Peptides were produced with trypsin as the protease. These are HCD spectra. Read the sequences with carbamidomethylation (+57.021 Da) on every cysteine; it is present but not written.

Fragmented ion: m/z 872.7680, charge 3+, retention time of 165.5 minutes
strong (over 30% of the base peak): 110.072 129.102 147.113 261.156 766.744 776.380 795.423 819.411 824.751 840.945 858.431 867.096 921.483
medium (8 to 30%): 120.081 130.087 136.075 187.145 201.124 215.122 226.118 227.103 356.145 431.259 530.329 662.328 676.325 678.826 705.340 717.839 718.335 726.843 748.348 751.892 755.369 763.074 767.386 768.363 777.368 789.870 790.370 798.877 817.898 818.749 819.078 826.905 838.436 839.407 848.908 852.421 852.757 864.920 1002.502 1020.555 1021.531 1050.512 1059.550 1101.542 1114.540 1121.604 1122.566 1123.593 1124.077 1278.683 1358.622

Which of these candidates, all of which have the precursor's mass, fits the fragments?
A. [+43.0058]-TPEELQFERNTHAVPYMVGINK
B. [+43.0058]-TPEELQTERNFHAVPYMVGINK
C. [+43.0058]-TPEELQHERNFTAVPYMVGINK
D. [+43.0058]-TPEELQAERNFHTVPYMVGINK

Option D. Matched ions (b and y): 9 for A, 9 for B, 9 for C and 12 for D.

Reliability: 99%
Peak assignments: {"110.07": "immonium H", "120.08": "immonium F", "129.10": "y1-H2O", "130.09": "y1-NH3", "136.08": "immonium Y", "147.11": "y1", "261.16": "y2", "356.15": "int PEE", "431.26": "y4", "530.33": "y5", "748.35": "b12++", "789.87": "b13-H2O++", "790.37": "b13-NH3++", "798.88": "b13++", "824.75": "y21+++", "838.44": "y14++", "839.41": "b14-H2O++", "867.10": "precursor-NH3+++", "921.48": "y8", "1002.50": "y17++", "1020.56": "y9", "1121.60": "y10", "1358.62": "b11"}